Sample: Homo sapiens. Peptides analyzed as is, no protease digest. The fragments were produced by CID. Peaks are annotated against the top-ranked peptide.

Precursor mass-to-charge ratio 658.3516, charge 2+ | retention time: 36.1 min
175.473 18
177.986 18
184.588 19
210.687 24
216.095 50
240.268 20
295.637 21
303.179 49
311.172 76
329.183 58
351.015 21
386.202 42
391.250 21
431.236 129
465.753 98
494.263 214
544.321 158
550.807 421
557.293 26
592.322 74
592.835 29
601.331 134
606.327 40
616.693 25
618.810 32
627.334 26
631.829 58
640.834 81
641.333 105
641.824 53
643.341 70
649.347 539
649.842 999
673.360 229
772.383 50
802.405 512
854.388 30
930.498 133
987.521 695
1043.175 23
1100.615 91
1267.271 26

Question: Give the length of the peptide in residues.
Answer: Its length is 11 residues.

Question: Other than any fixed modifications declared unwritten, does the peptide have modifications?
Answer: None to report.

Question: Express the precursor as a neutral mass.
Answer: 1314.689 Da, i.e. (m/z − 1.00728) × 2.

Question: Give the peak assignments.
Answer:
  303.179 y2 +QR
  431.236 y3 +Q
  544.321 y4 +I
  673.360 y5 +E
  802.405 y6 +E
  930.498 y7 +K
  465.753 y7++
  987.521 y8 +G
  494.263 y8++
  1100.615 y9 +I
  550.807 y9++
  601.331 y10++ +T
  216.095 b2 +NT
  329.183 b3 +I
  386.202 b4 +G
  643.341 b6 +KE
  772.383 b7 +E
  592.322 y10-H2O++
  311.172 b3-H2O
  649.347 prec-H2O++
  649.842 prec-NH3++

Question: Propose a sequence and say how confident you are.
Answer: {"NTIGKEEIQQR": "confident"}

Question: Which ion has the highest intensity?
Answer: The signal at m/z 649.842 corresponds to prec-NH3++, namely the whole peptide after loss of ammonia.

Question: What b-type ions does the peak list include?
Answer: b2, b3, b4, b6 and b7.

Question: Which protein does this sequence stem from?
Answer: Spectrin alpha chain, non-erythrocytic 1 (SPTAN1, Q13813), residues 1834 to 1844.